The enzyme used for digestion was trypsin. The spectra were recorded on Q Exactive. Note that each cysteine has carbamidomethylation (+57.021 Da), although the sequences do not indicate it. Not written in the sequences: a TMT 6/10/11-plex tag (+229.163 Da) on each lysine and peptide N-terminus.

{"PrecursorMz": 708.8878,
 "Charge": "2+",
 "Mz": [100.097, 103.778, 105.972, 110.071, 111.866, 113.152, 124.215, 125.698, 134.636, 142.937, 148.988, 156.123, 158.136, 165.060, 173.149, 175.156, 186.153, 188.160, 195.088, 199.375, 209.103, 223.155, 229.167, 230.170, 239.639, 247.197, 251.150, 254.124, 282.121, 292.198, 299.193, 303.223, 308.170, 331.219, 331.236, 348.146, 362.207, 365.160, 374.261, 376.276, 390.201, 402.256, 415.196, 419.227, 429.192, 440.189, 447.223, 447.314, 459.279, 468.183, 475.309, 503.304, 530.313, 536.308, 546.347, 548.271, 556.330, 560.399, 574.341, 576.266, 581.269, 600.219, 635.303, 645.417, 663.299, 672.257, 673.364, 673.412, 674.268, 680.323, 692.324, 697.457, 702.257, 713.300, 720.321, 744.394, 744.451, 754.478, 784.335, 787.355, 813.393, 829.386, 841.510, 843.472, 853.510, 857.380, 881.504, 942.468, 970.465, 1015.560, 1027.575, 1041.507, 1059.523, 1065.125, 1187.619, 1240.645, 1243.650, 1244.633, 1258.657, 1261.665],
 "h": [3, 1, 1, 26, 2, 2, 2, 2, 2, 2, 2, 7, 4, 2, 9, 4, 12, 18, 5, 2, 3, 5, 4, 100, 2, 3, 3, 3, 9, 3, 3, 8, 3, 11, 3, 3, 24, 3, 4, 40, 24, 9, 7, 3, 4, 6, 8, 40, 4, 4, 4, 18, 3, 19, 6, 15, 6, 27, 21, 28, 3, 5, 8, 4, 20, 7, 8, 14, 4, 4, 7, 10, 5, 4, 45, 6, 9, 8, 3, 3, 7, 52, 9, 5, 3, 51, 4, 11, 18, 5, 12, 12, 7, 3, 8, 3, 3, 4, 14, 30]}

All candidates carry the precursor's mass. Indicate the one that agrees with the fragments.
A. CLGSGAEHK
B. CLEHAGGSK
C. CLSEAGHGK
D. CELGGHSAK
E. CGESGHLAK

E; CGESGHLAK. Matched b and y ions per candidate: 4 for A, 4 for B, 4 for C, 6 for D and 16 for E.

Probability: 0.99
Matched peaks: 376.276 (y1) | 447.314 (y2) | 560.399 (y3) | 697.457 (y4) | 754.478 (y5) | 841.510 (y6) | 1027.575 (y8) | 390.201 (b1) | 447.223 (b2) | 576.266 (b3) | 663.299 (b4) | 720.321 (b5) | 857.380 (b6) | 429.192 (b6²⁺) | 970.465 (b7) | 1041.507 (b8) | 362.207 (a1) | 419.227 (a2) | 548.271 (a3) | 635.303 (a4) | 692.324 (a5) | 829.386 (a6) | 942.468 (a7) | 195.088 (internal GH) | 223.155 (internal HL-CO) | 251.150 (internal HL) | 282.121 (internal SGH) | 308.170 (internal GHL) | 110.071 (imm(H)) | 230.170 (intact tag)